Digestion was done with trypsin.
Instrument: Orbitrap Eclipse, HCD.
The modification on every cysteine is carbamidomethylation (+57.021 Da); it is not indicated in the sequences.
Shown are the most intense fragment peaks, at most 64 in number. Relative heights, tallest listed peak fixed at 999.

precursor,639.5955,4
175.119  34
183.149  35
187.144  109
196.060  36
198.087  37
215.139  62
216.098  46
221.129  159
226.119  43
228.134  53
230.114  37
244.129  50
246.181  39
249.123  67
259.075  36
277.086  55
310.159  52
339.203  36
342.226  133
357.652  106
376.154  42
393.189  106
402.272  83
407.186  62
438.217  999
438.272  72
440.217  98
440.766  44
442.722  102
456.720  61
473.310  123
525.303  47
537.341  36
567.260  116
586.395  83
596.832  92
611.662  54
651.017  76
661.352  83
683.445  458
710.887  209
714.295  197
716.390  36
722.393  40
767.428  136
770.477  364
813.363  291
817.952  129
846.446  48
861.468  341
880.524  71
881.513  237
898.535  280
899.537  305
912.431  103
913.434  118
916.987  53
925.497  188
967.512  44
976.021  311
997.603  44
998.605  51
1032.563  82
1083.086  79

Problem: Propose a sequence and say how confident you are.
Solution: AATFTLTQSTIVEKRLTQNNYR, probability 99%

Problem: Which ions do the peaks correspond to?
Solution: 861.47 (y14++), 976.02 (y16++), 710.89 (y11++), 925.50 (y15++), 767.43 (y12++), 817.95 (y13++), 596.83 (y9++), 661.35 (y10++), 1032.56 (y17++), 1083.09 (y18++), 651.02 (y16+++), 916.99 (y15-NH3++), 244.13 (b3+), 967.51 (y16-NH3++), 226.12 (b3-H2O+), 722.39 (y18+++), 175.12 (y1+)

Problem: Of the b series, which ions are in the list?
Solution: b3.

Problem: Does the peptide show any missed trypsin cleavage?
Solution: The count is 2, after K14 and R15.